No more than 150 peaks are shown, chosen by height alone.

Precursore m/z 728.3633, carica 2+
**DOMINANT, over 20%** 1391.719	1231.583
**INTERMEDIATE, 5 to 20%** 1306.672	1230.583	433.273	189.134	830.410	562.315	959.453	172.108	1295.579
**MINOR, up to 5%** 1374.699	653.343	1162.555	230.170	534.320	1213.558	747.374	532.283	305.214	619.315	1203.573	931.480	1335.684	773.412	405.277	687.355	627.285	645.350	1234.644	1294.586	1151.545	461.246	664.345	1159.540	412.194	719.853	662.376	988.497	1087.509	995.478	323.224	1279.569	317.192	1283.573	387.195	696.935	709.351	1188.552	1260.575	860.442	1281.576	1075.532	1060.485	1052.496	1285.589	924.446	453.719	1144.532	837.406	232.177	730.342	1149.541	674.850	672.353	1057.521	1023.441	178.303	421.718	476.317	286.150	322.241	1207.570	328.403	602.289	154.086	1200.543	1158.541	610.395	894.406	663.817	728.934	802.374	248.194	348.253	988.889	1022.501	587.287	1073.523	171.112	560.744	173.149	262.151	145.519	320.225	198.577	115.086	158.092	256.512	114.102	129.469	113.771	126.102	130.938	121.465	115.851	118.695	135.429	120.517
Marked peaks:
433.273: b1
189.134: y1
830.410: y8-64
562.315: b2
959.453: y9-64
172.108: y1-17
534.320: a2
747.374: y7
532.283: y5
305.214: cleaved tag
619.315: y6
931.480: b6-64
773.412: b4-64
405.277: a1
645.350: b3-64
461.246: y4
719.853: precursor-17(2+)
988.497: b7-64
995.478: b6
317.192: y2
387.195: y3-17
709.351: b3
860.442: b5-64
1075.532: b8-64
1052.496: b7
924.446: b5
837.406: b4
730.342: y7-17
602.289: y6-17
894.406: y8
Leading candidate: (tmtpro)-QEM(ox)QSAGSQR(me)
Chance of being right: 90%
Modifications: a TMTpro tag on the N-terminus, oxidation on M3 and methylation on R10
Chemical formula: C51[13C]7H99N17[15N]2O22S
Theoretical neutral mass: 1454.7108 Da
Error: +0.8 ppm
Intensity explained: 25%
Bonds covered: 9 of 9
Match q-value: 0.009
Stretches of unproven order: none

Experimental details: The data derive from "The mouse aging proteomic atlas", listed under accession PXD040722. Sample origin: Mus musculus. Conditions of this sample: strain: C57BL/6J; genotype: wild type; mixed in run: ages 6, 15, 24 and 30 months. Protease used: trypsin. The mass spectrometer used for acquisition was Orbitrap Fusion Lumos.